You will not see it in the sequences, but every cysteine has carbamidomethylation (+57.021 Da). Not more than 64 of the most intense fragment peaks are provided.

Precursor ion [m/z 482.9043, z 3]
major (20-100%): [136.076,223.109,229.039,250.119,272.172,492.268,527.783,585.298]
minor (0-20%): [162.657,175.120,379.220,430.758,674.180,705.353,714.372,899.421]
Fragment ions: 175.120 [y1 +R] | 272.172 [y2 +P] | 379.220 [y6^2] | 492.268 [y8^2 +PE] | 527.783 [y9^2 +A] | 585.298 [y10^2 +D] | 250.119 [a2] | 136.076 [imm. Y]
Call: NYDAPETVREPR [99%]
Modifications: none | Precursor error: +0.8 ppm | Matched intensity: 70% | Bond coverage: 6 of 11 | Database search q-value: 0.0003 | Source protein: 85/88 kDa calcium-independent phospholipase A2 (PLA2G6, O60733) | Species: Homo sapiens | Neutral mass: 1445.691 Da | Residues whose order the peaks leave open: N1-Y2, P5-E6, T7-E10

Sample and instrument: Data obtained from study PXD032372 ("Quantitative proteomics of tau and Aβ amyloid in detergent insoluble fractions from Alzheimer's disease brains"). The sample was obtained from Homo sapiens. Enzyme: trypsin. Mass spectrometer: Orbitrap Eclipse. Fragmentation method: HCD.